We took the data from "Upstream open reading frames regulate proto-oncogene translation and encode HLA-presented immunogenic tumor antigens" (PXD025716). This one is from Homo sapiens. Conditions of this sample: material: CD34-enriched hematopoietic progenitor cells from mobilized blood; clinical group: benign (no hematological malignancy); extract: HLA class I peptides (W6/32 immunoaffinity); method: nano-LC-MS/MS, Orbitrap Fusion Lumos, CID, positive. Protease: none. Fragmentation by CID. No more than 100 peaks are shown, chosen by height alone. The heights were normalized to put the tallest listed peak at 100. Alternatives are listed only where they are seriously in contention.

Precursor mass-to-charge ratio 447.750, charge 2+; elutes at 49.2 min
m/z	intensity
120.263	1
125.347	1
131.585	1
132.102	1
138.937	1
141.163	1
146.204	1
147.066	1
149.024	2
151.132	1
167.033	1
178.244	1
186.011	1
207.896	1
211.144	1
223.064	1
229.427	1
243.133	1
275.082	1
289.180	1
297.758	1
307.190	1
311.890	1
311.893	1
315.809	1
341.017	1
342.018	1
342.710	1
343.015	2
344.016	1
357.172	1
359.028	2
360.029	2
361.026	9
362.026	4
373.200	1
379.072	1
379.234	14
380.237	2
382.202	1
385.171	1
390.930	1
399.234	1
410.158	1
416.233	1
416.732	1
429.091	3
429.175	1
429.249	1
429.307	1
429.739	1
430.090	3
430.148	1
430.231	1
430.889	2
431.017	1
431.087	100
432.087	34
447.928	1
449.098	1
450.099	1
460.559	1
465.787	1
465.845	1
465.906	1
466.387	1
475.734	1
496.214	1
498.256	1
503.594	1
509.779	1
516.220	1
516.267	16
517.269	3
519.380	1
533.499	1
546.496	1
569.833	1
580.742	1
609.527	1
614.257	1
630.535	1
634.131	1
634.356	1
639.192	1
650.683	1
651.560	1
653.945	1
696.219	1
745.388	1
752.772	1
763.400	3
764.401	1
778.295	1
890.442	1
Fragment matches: y1 (132.102), y5 (516.267), b2 (211.144), b4 (379.234), b7 (634.356), b8 (763.400), y2-H2O (243.133), y5-H2O (498.256), b8-H2O (745.388), int. PGTE (385.171), b4 isotope (380.237), y5 isotope (517.269), b8 isotope (764.401)
Suggested sequence: LPPAPGTEL (prob. 90%)
PTMs: none | Elemental formula: C41H67N9O13 | Calculated mass: 893.4858 Da | Cleavages seen: 4 of 8 | Neutral mass: 893.485 Da | Order not fixed by the main ion series: L1-P2, P3-A4, P5-T7